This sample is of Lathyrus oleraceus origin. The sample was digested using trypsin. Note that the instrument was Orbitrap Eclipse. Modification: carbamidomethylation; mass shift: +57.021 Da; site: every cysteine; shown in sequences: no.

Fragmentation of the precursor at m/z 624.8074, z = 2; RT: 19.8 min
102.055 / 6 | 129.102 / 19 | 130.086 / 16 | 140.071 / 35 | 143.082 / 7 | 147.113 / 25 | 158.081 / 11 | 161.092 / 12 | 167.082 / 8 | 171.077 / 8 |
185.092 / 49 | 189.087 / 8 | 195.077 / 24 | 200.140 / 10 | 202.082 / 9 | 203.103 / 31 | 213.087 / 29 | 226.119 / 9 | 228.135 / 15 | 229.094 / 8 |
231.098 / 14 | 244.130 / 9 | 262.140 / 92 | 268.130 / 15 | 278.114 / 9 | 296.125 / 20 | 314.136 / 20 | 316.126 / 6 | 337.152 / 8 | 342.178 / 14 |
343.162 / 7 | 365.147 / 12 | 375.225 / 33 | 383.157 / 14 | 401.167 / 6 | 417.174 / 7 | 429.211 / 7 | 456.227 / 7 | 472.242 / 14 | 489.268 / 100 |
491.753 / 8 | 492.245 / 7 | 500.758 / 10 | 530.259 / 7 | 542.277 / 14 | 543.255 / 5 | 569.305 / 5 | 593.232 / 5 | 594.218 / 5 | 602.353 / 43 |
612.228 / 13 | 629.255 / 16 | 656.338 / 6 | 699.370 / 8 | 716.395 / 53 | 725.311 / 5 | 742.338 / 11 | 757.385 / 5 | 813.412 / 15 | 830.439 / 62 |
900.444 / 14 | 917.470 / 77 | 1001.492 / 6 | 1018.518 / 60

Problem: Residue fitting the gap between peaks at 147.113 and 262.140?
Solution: Subtraction gives 115.027, which matches the residue mass of aspartate (D) (115.027).

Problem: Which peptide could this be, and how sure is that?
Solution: ETTSNNINIDK (0.99)

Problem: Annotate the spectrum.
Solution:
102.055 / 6 a1 | 129.102 / 19 y1-H2O | 130.086 / 16 y1-NH3 | 140.071 / 35 ? | 143.082 / 7 ? | 147.113 / 25 y1 | 158.081 / 11 ? | 161.092 / 12 int(TS-CO) | 167.082 / 8 ? | 171.077 / 8 int(TS-H2O) |
185.092 / 49 ? | 189.087 / 8 int(TS) | 195.077 / 24 ? | 200.140 / 10 int(NI-CO) | 202.082 / 9 int(SN) | 203.103 / 31 a2 | 213.087 / 29 b2-H2O | 226.119 / 9 ? | 228.135 / 15 int(NI) | 229.094 / 8 int(NN) |
231.098 / 14 b2 | 244.130 / 9 y2-H2O | 262.140 / 92 y2 | 268.130 / 15 ? | 278.114 / 9 ? | 296.125 / 20 ? | 314.136 / 20 b3-H2O | 316.126 / 6 int(SNN) | 337.152 / 8 ? | 342.178 / 14 int(NNI) |
343.162 / 7 int(NID) | 365.147 / 12 ? | 375.225 / 33 y3 | 383.157 / 14 ? | 401.167 / 6 b4-H2O | 417.174 / 7 int(TSNN) | 429.211 / 7 int(SNNI) | 456.227 / 7 ? | 472.242 / 14 y4-NH3 | 489.268 / 100 y4 |
491.753 / 8 ? | 492.245 / 7 ? | 500.758 / 10 y9-H2O++ | 530.259 / 7 ? | 542.277 / 14 ? | 543.255 / 5 ? | 569.305 / 5 ? | 593.232 / 5 ? | 594.218 / 5 ? | 602.353 / 43 y5 |
612.228 / 13 ? | 629.255 / 16 b6-H2O | 656.338 / 6 ? | 699.370 / 8 y6-NH3 | 716.395 / 53 y6 | 725.311 / 5 ? | 742.338 / 11 b7-H2O | 757.385 / 5 ? | 813.412 / 15 y7-NH3 | 830.439 / 62 y7 |
900.444 / 14 y8-NH3 | 917.470 / 77 y8 | 1001.492 / 6 y9-NH3 | 1018.518 / 60 y9

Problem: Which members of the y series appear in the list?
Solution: y1, y2, y3, y4, y5, y6, y7, y8 and y9.